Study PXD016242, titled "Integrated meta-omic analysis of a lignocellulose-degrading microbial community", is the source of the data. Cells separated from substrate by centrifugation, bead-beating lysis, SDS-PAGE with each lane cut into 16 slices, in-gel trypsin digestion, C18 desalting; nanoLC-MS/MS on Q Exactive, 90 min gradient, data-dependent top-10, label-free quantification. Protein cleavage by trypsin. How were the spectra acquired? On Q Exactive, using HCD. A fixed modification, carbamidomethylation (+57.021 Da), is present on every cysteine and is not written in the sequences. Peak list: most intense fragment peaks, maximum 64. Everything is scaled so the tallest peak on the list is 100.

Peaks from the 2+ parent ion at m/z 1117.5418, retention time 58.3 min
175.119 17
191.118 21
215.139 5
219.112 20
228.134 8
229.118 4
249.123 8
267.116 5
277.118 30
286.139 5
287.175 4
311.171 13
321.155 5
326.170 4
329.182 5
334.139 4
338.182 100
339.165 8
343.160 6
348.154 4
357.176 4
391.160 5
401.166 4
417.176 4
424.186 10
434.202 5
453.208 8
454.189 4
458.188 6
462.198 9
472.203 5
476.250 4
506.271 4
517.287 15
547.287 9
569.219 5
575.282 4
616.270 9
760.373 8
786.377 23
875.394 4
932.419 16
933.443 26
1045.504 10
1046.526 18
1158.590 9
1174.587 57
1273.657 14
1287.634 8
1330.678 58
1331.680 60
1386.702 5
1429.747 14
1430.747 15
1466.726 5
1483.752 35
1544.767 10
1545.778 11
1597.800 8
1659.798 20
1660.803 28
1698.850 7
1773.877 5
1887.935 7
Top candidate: AFEGGIDDVGVGALFGLYDYR (confidence 99%)
Mods: none
Chemical formula: C103H148N24O32
Precursor mass error: -0.0 ppm
Cleavages seen: 16 of 20
Protein's organism: Acetivibrio thermocellus
Observed mass: 2233.069 Da
Order taken from the database: A1-F2, G12-A13, G16-L17
Annotated peaks:
175.119,y1
191.118,a2
219.112,b2
228.134,internal GGI
229.118,internal ID
249.123,internal FE-CO
277.118,internal FE
286.139,internal GID
321.155,y2-NH3
334.139,internal FEG
338.182,y2
343.160,internal GGID
348.154,b3
357.176,internal EGGI
391.160,internal FEGG
401.166,internal GIDD
434.202,a5
453.208,y3
462.198,b5
547.287,a6
575.282,b6
616.270,y4
786.377,y6
933.443,y7
1046.526,y8
1174.587,y10
1273.657,y11
1330.678,y12
1331.680,y12 13C
1429.747,y13
1430.747,y13 13C
1544.767,y14
1545.778,y14 13C
1659.798,y15
1660.803,y15 13C